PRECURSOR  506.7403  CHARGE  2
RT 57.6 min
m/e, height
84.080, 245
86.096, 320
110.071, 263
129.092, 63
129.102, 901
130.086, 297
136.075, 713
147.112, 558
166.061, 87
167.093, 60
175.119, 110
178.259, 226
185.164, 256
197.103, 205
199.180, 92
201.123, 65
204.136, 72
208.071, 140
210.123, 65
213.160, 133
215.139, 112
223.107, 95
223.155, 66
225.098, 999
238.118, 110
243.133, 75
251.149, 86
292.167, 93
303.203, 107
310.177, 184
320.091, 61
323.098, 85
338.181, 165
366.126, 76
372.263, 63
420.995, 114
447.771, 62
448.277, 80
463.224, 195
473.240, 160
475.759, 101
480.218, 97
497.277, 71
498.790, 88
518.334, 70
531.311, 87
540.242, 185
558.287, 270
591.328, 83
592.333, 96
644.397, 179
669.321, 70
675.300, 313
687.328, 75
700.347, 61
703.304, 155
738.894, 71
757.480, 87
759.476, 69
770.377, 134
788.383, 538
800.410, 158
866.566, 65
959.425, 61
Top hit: SHLSDYYK, 99%
Mods: none
Mass error: -0.1 ppm
Intensity explained: 62%
Backbone bonds with an ion: 6 of 7
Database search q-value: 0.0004
Assigned peaks: immonium K-17 = 84.08 | immonium L/I = 86.10 | immonium H = 110.07 | y1-18 = 129.10 | y1-17 = 130.09 | immonium Y = 136.08 | y1 = 147.11 | a2 = 197.10 | int. LS = 201.12 | int. HL-28 = 223.16 | b2 = 225.10 | int. HL = 251.15 | y2-18 = 292.17 | y2 = 310.18 | b3 = 338.18 | y7^2+ = 463.22 | y3 = 473.24 | b5 = 540.24 | y5 = 675.30 | b6 = 703.30 | y6-18 = 770.38 | y6 = 788.38

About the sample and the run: The sample: organism: Saccharomyces cerevisiae. Proteolysis: trypsin. Fragmentation was done with HCD.